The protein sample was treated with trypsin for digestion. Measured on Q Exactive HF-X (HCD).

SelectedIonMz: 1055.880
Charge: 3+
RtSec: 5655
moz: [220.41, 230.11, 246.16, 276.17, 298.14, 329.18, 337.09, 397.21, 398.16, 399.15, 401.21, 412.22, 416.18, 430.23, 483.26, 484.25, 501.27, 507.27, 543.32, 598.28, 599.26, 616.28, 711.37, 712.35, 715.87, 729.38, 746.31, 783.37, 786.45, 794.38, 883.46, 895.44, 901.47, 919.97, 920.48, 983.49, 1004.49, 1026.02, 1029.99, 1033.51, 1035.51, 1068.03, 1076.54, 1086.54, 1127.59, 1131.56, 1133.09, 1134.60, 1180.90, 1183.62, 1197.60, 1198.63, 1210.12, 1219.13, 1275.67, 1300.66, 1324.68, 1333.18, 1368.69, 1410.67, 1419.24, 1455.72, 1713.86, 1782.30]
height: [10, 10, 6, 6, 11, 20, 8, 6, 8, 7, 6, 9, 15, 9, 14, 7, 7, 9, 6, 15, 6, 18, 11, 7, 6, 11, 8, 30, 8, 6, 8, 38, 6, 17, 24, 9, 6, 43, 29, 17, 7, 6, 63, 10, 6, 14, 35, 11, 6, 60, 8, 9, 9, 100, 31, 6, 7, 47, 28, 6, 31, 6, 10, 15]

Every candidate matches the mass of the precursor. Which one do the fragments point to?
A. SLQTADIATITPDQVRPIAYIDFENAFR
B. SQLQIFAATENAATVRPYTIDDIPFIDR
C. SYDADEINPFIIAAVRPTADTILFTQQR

SLQTADIATITPDQVRPIAYIDFENAFR, candidate A. The b and y ion matches total 20 for A, 2 for B and 0 for C.

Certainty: 0.99
Marked peaks: 230.11: int QT, 329.18: b3, 412.22: b4-18, 416.18: int QTAD, 430.23: b4, 483.26: b5-18, 501.27: b5, 507.27: y4, 598.28: b6-18, 599.26: b6-17, 616.28: b6, 711.37: b7-18, 712.35: b7-17, 729.38: b7, 783.37: y6, 883.46: b9-18, 901.47: b9, 919.97: y15^2, 920.48: y15^2 M+1, 1026.02: y17^2, 1068.03: y18-17^2, 1076.54: y18^2, 1133.09: y19^2, 1134.60: b21^2, 1183.62: y20^2, 1210.12: y21-18^2, 1219.13: y21^2, 1275.67: y22^2, 1324.68: y23-17^2, 1333.18: y23^2, 1368.69: y24^2, 1419.24: y25^2, 1455.72: b14